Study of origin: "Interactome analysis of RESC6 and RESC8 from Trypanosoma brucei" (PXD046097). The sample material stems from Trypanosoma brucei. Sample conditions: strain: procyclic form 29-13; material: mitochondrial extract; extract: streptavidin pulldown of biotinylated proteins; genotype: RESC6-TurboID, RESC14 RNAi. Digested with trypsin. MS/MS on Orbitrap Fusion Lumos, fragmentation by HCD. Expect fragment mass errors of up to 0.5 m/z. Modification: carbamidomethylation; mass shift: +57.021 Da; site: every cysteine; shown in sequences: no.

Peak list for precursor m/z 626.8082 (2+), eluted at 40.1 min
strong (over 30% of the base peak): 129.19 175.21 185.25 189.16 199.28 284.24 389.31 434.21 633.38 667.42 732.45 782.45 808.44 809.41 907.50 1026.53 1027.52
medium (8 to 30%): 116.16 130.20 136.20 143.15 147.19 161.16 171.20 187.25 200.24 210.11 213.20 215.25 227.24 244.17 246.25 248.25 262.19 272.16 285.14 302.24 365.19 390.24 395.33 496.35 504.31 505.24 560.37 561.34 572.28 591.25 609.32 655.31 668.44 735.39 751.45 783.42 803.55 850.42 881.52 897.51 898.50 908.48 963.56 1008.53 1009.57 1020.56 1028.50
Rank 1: LIEDDYDTIR
P(correct): 99%
Modifications: none
Molecular formula: C54H85N13O21
Theoretical neutral mass: 1251.5983 Da
Error: +2.8 ppm
Backbone bonds with an ion: 7 of 9
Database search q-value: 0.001
Protein match: Uncharacterized protein (Tb11.02.3180, Q385L8)
Position in protein: 638-647
Neutral mass: 1251.602 Da
Residues the ladder does not order: T8-I9
Fragment matches: {"175.21": "y1", "389.31": "y3", "504.31": "y4", "667.42": "y5", "782.45": "y6", "897.51": "y7", "1026.53": "y8", "227.24": "b2", "1008.53": "y8-H2O", "199.28": "a2", "136.20": "immonium Y", "668.44": "y5 isotope", "783.42": "y6 isotope", "1009.57": "y8-H2O isotope", "1027.52": "y8 isotope"}